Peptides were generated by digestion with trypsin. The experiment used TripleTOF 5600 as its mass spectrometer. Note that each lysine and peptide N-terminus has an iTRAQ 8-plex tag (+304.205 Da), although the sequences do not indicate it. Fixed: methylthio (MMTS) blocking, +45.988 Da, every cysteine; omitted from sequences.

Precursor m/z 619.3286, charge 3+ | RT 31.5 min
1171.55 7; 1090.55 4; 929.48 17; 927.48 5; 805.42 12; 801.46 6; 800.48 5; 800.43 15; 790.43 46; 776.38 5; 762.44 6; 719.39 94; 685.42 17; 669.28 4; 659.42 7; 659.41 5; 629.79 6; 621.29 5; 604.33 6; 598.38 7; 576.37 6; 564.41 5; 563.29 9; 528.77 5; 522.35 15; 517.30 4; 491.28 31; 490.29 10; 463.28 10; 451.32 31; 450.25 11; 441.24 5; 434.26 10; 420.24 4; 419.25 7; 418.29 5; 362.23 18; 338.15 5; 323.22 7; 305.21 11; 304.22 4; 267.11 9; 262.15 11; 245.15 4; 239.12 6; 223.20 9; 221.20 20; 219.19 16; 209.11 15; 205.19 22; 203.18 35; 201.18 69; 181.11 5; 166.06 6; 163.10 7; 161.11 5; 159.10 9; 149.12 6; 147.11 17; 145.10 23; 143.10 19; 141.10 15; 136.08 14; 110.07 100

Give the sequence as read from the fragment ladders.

Precursor m/z 619.3286 at 3+ works out to 1854.964 Da neutral mass.

Series: y; read from: C-terminus; start: water plus a proton (19.018):
y1 451.32: +432.30 = K(+304.21)
y2 598.38: +147.06 = F
y3 685.42: +87.04 = S
y5 929.48: +244.06 = a gap that may be D + E (this step gives no order)
What is left from the last y ion to MH+: 926.49 = unidentified residues

b series, reading in from the N-terminus, initial value a proton (1.007):
b1 362.23: +361.22 = G with the terminal +304.21
b2 491.28: +129.05 = E
b4 719.39: +228.11 = a gap that may be D + L/I, or E + V, or M + P (this step gives no order)
b5 790.43: +71.04 = A
b6 927.48: +137.05 = H
b8 1171.55: +244.07 = a gap that may be D + E, or M(+15.99) + P (this step gives no order)
The whole peptide (MH+ - H2O) lies 666.41 above the last b ion, matching unidentified residues

That gives GE[228.11]AH[244.07]SFK; these steps do not settle the rest.

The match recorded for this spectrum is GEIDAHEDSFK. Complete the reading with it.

Gap 228.11 -> ID (228.111)
Gap 244.07 -> ED (244.070)
Total: 1854.957 Da calculated, 1854.964 Da from the precursor.

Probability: 0.99
Ion assignments:
451.32  y1+
598.38  y2+
685.42  y3+
929.48  y5+
362.23  b1+
491.28  b2+
719.39  b4+
790.43  b5+
927.48  b6+
528.77  b7++
1171.55  b8+
629.79  b9++
463.28  a2+
576.37  a3+
338.15  int. AHE
110.07  Imm-H
305.21  intact tag